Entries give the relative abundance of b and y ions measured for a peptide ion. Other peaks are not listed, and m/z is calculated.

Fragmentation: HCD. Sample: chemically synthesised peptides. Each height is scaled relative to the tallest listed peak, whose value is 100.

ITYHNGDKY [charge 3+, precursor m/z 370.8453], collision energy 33
182.081 100 y1+
215.139 6 b2+
310.176 39 y2+
367.167 91 y6++
448.698 20 y7++
465.227 4 b8++
482.225 25 y4+
499.222 20 y8++
596.267 73 y5+
733.326 79 y6+
896.390 7 y7+

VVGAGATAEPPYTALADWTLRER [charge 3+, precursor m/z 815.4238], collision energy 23
175.119 8 y1+
199.144 13 b2+
256.166 21 b3+
327.203 22 b4+
384.224 8 b5+
455.261 21 b6+
556.309 9 b7+
627.346 12 b8+
756.389 19 b9+
844.941 100 y14++
909.463 56 y15++
944.981 69 y16++
995.505 86 y17++
1031.024 22 y18++
1059.534 74 y19++
1095.053 8 y20++
1123.564 44 y21++

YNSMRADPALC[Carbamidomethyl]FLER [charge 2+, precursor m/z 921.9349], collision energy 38
175.119 43 y1+
278.114 13 b2+
304.162 2 y2+
365.146 8 b3+
503.724 3 b9++
564.314 2 y4+
652.287 4 b5+
724.345 3 y5+
838.351 72 b7+
1005.519 100 y8+
1119.525 6 b10+
1120.546 8 y9+
1191.583 7 y10+

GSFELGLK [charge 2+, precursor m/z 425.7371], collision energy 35
145.061 39 b2+
147.113 61 y1+
260.197 24 y2+
292.129 5 b3+
317.218 57 y3+
353.710 9 y6++
430.302 100 y4+
559.345 92 y5+
706.413 80 y6+

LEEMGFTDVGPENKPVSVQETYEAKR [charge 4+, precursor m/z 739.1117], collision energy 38
175.119 44 y1+
243.134 100 b2+
303.214 6 y2+
333.682 3 y5++
372.177 36 b3+
374.251 29 y3+
384.206 4 y6++
448.727 1 y7++
503.217 2 b4+
503.294 20 y4+
512.757 2 y8++
560.238 3 b5+
605.807 2 y10++
644.666 1 y17+++
655.341 1 y11++
666.357 28 y5+
703.867 6 y12++
767.405 34 y6+
767.915 5 y13++
824.936 1 y14++
896.447 30 y7+
937.984 5 y16++
966.495 7 y17++
1016.029 2 y18++
1024.506 28 y8+
1073.542 2 y19++
1123.574 10 y9+
1124.066 1 y20++
1210.606 23 y10+
1309.675 7 y11+
1406.727 72 y12+
1534.822 3 y13+
1648.865 2 y14+

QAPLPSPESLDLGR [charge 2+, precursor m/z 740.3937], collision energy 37
175.119 7 y1+
200.103 12 b2+
232.140 4 y2+
297.156 20 b3+
345.224 46 y3+
410.240 1 b4+
443.735 39 y8++
460.251 7 y4+
487.251 5 y9++
535.777 8 y10++
573.336 4 y5+
592.320 1 y11++
660.367 27 y6+
789.410 9 y7+
886.463 46 y8+
973.495 16 y9+
1070.548 100 y10+
1183.632 6 y11+
1280.684 27 y12+
1351.722 1 y13+

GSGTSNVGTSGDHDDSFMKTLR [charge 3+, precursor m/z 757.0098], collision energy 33
145.061 11 b2+
175.119 22 y1+
202.082 16 b3+
303.130 7 b4+
389.251 8 y3+
517.346 8 y4+
625.303 21 y10++
711.328 14 y12++
754.844 23 y13++
805.367 13 y14++
833.878 100 y15++
882.487 12 y7+
883.412 28 y16++
940.434 21 y17++
983.950 22 y18++
997.514 17 y8+
1034.474 7 y19++
1112.541 21 y9+

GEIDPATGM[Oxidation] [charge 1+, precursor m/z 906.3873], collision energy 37
166.053 87 y1+
187.071 54 b2+
223.075 69 y2+
300.155 14 b3+
324.122 89 y3+
395.159 17 y4+
415.182 15 b4+
492.212 100 y5+
512.235 7 b5+
583.272 9 b6+
607.239 3 y6+
684.320 5 b7+
741.341 1 b8+

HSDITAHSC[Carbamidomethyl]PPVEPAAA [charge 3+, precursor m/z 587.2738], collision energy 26
161.092 16 y2+
225.098 2 b2+
329.182 18 y4+
453.209 1 b4+
458.225 1 y5+
505.211 7 b9++
553.738 7 b10++
602.264 2 b11++
651.798 22 b12++
716.320 100 b13++
762.353 2 b7+
764.846 5 b14++
800.365 39 b15++
835.883 3 b16++
849.385 2 b8+
1009.416 7 b9+
1302.590 1 b12+

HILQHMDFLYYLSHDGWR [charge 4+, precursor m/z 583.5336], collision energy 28
175.119 28 y1+
251.150 33 b2+
315.180 100 b5++
335.656 56 y5++
379.172 26 y6++
380.700 28 b6++
418.220 37 y3+
435.714 13 y7++
438.213 57 b7++
492.293 35 b4+
511.747 61 b8++
517.246 14 y8++
533.247 54 y4+
568.289 85 b9++
598.778 36 y9++
613.947 35 y14+++
629.352 37 b5+
638.638 29 b15+++
649.821 90 b10++
655.320 21 y10++
670.306 34 y5+
694.328 60 y16+++
728.854 51 y11++
731.353 50 b11++
732.023 25 y17+++
757.338 66 y6+
786.367 86 y12++
787.895 16 b12++
851.888 44 y13++
870.422 26 y7+
1196.548 13 y9+

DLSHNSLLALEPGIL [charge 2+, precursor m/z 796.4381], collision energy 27
132.102 1 y1+
229.118 1 b2+
245.186 7 y2+
302.207 2 y3+
399.260 100 y4+
440.730 1 b8++
453.209 1 b4+
476.248 5 b9++
528.303 8 y5+
532.790 5 b10++
567.252 3 b5+
597.312 6 b11++
641.387 1 y6+
645.838 1 b12++
654.284 3 b6+
674.349 4 b13++
682.383 1 y13++
712.424 1 y7+
730.891 2 b14++
767.368 9 b7+
825.508 1 y8+
880.452 17 b8+
951.489 22 b9+
1064.573 20 b10+
1193.616 56 b11+
1347.690 3 b13+

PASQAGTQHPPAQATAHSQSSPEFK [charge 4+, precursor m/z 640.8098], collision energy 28
147.113 13 y1+
169.097 46 b2+
256.129 14 b3+
294.181 40 y2+
384.188 12 b4+
439.709 32 b9++
455.219 11 y8++
455.225 11 b5+
488.236 5 b10++
520.277 8 y4+
523.749 10 y9++
551.269 10 b17+++
559.267 4 y10++
561.609 97 y16+++
580.280 8 b18+++
607.296 16 y17+++
607.309 16 y5+
613.294 4 b7+
622.966 4 b19+++
636.310 92 b13++
645.310 4 y12++
651.977 5 b20+++
680.988 10 b21+++
683.664 4 y19+++
694.341 6 y6+
702.672 28 y20+++
713.339 4 b22+++
722.352 4 b15++
726.351 35 y21+++
741.353 12 b8+
756.353 35 b23+++
757.871 4 b16++
769.037 14 y22+++
793.384 35 y15++
798.047 100 y23+++
805.375 6 b24+++
821.726 43 y24+++
822.399 58 y7+
826.400 19 b17++
841.910 73 y16++
878.411 28 b9+
909.431 19 y8+
910.440 19 y17++
1046.490 5 y9+

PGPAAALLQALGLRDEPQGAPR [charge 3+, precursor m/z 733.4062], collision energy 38
155.081 84 b2+
175.119 100 y1+
252.134 32 b3+
272.172 19 y2+
323.171 34 b4+
394.208 24 b5+
400.230 8 y4+
465.246 16 b6+
578.330 20 b7+
598.313 12 y11++
625.342 70 y6+
654.855 9 y12++
690.373 37 y13++
754.384 90 y7+
754.402 90 y14++
810.944 57 y15++
867.487 64 y16++
869.411 12 y8+
903.005 77 y17++
938.524 74 y18++
974.042 63 y19++
1022.569 24 y20++
1051.079 61 y21++

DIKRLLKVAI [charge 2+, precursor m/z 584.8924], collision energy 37
132.102 29 y1+
203.139 51 y2+
229.118 12 b2+
302.207 4 y3+
357.213 9 b3+
370.245 2 b6++
430.302 8 y4+
434.292 68 b7++
470.837 7 y8++
483.827 100 b8++
513.314 12 b4+
519.345 81 b9++
527.379 12 y9++
626.398 10 b5+
739.482 39 b6+
812.572 5 y7+
867.577 76 b7+
940.667 9 y8+
966.646 17 b8+
1037.683 5 b9+